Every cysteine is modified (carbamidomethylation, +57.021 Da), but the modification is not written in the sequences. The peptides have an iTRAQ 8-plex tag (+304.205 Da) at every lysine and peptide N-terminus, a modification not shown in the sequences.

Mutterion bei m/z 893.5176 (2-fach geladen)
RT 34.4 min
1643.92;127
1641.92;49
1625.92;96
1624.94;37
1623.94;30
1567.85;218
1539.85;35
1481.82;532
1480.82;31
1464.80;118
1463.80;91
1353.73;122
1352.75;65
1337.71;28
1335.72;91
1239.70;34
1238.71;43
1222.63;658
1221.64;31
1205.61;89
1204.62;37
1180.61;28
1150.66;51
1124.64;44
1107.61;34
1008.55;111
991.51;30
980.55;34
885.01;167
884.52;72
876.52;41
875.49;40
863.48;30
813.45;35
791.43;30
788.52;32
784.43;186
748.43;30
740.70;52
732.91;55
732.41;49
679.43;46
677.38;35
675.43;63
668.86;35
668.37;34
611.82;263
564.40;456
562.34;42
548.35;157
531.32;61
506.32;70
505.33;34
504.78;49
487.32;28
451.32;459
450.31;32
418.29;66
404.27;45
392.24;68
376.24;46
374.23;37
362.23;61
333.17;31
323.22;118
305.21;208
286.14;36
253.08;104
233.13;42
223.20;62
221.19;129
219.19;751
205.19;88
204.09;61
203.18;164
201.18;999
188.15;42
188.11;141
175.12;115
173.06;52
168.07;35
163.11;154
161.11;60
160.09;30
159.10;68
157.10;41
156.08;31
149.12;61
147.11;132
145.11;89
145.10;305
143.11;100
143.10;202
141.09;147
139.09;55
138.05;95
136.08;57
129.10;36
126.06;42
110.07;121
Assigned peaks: y1 at 451.32, y2 at 564.40, y3 at 679.43, y8 at 1238.71, b1 at 392.24, b2 at 548.35, b6 at 1008.55, b6++ at 504.78, b7 at 1107.61, b8 at 1222.63, b8++ at 611.82, b9 at 1335.72, b9++ at 668.37, b2-NH3 at 531.32, b6-NH3 at 991.51, b8-H2O at 1204.62, b8-NH3 at 1205.61, a6 at 980.55, precursor-H2O++ at 884.52, precursor-NH3++ at 885.01
Rank 1: SRPSFEVDIK
P(correct): 98%
PTMs: only the fixed ones
Molecular formula: C66[13C]14H132N20[15N]2O23
Precursor error: -2.2 ppm
Cleavages seen: 6 of 9
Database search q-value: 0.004
Order taken from the database: P3-E6

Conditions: Sample source (organism): Penaeus vannamei. Experimental condition: material: hepatopancreas; treatment: white spot syndrome virus infection; time: 12 h post infection. Protease for the digest: trypsin. Mass spectrometer used: Q Exactive HF.